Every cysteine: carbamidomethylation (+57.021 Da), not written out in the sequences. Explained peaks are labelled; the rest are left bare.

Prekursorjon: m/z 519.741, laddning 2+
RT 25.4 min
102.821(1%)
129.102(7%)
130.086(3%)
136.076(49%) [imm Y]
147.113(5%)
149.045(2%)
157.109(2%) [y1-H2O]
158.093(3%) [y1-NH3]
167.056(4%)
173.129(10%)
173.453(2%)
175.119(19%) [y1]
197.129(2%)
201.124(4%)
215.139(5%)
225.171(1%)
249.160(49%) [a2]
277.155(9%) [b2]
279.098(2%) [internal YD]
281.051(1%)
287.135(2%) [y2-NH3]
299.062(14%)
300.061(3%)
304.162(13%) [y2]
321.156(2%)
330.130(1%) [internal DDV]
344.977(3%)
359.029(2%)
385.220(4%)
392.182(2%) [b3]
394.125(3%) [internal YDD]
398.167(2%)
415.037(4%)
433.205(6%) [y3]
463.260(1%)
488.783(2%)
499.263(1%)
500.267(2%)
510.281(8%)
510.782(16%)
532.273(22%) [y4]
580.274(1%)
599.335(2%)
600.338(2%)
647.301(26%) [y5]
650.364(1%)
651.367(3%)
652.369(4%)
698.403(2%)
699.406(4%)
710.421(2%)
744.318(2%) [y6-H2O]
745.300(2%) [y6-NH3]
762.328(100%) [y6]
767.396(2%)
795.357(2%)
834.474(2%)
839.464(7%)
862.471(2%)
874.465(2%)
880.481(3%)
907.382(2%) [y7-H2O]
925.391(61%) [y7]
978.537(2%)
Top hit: IYDDVEER
Conf.: almost certain, 99%
Mods: none; Elemental formula: C44H67N11O18; Backbone bonds with an ion: 7 of 7; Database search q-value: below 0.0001

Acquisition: Species listed for the study: Sulfurospirillum multivorans and Sulfurospirillum cavolei NBRC 109482. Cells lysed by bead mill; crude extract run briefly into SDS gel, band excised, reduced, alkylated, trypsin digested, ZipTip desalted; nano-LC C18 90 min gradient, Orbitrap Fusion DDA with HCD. Recorded for this sample: material: cells; extract: crude extract, short SDS gel cleanup. Proteins were digested with trypsin. Mass spectrometer: Orbitrap Fusion. Fragmentation method: HCD.